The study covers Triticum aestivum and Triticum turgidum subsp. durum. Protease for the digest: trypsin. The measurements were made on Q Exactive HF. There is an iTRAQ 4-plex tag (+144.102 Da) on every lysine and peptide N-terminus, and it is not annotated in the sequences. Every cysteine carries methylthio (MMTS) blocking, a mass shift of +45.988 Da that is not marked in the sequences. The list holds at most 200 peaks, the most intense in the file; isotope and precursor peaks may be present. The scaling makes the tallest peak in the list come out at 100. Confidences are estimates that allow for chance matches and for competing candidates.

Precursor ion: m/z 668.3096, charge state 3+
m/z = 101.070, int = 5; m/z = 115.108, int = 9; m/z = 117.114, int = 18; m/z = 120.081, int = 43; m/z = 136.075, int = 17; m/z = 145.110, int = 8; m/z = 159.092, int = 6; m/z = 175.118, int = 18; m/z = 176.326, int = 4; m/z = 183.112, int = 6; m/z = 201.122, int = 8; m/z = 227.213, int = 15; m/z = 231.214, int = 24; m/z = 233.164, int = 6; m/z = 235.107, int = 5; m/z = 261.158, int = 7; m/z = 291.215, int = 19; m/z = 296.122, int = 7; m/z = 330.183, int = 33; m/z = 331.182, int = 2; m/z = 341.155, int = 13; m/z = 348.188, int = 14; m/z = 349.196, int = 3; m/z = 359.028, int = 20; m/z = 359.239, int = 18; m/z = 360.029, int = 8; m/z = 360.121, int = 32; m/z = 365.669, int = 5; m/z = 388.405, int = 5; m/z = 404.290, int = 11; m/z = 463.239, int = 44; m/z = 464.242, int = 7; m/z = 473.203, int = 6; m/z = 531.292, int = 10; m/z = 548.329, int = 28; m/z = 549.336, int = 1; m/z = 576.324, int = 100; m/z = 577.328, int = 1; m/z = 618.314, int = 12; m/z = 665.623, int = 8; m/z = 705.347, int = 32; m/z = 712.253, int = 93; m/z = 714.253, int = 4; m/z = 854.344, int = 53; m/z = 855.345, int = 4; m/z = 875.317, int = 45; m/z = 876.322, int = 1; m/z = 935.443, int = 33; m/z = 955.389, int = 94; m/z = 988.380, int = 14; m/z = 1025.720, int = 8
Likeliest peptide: GFNLPM(ox)DLTCSSGDALR (prob. 99%)
Modifications: oxidation on M6; Bonds covered: 11 of 16; Precursor neutral mass: 2001.907 Da
Fragment ions: 115.108 -> tag reporter, 117.114 -> tag reporter, 120.081 -> Imm-F, 145.110 -> whole tag, 175.118 -> y_1, 331.182 -> b_2-H2O, 349.196 -> b_2, 359.239 -> y_3, 360.121 -> int PM(ox)D, 463.239 -> b_3, 464.242 -> b_3 isotope, 473.203 -> int LPM(ox)D, 531.292 -> y_5, 548.329 -> a_4, 549.336 -> a_4 isotope, 576.324 -> b_4, 577.328 -> b_4 isotope, 618.314 -> y_6, 705.347 -> y_7, 854.344 -> y_8, 855.345 -> y_8 isotope, 935.443 -> b_7, 955.389 -> y_9